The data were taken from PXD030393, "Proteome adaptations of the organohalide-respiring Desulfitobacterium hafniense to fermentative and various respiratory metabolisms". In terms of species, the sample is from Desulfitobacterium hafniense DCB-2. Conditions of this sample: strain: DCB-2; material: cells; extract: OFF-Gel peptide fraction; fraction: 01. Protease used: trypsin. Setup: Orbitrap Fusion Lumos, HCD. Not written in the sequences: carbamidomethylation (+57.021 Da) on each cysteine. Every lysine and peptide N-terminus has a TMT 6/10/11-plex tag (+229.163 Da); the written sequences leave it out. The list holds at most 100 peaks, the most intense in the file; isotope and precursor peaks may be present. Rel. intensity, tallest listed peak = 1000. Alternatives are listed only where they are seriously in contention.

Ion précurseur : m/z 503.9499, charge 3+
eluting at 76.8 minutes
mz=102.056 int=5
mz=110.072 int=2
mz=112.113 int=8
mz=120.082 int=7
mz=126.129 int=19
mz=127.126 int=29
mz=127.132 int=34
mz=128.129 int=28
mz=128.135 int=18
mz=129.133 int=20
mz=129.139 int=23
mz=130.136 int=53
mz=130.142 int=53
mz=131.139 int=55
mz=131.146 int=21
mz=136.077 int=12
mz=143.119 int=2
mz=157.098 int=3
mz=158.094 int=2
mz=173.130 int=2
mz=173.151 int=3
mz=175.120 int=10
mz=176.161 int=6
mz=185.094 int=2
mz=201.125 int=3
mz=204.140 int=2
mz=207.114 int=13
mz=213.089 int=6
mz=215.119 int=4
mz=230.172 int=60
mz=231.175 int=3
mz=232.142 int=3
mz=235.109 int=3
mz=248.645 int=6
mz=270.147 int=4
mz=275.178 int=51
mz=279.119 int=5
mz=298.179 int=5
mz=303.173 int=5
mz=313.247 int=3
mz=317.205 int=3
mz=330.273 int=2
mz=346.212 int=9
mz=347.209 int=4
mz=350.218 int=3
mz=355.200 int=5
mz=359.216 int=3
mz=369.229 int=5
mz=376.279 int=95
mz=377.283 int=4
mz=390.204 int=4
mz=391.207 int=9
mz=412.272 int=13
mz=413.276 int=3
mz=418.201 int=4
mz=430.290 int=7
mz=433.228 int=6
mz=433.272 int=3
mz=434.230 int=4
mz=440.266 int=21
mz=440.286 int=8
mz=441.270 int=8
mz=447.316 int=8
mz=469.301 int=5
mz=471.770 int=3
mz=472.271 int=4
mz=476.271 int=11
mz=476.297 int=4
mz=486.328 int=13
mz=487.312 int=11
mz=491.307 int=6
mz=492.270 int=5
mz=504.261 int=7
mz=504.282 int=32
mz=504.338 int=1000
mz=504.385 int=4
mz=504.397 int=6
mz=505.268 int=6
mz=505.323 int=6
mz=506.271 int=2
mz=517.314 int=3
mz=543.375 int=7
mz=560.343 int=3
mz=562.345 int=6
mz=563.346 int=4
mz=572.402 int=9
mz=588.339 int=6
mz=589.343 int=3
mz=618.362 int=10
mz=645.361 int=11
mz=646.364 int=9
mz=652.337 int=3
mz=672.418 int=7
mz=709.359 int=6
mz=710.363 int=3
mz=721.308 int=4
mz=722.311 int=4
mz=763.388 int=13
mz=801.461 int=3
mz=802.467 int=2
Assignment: SLLEEM[Oxidation]ADK [secure]
Chemical formula: C59[13C]8H114N12[15N]2O22S
Mass error: +7.7 ppm
Matched intensity: 27%
Bonds covered: 8 of 8
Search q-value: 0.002
Neutral mass: 1508.828 Da
Explained peaks:
376.279: y1
230.172: intact tag
131.139: tag reporter
130.136: tag reporter
130.142: tag reporter
127.132: tag reporter
127.126: tag reporter
128.129: tag reporter
129.139: tag reporter
131.146: tag reporter
129.133: tag reporter
126.129: tag reporter
128.135: tag reporter
672.418: b4
430.290: b2
543.375: b3
491.307: y2
562.345: y3
102.056: immonium E
377.283: y1 isotope
563.346: y3 isotope
231.175: intact tag isotope
801.461: b5
317.205: b1
802.467: b5 isotope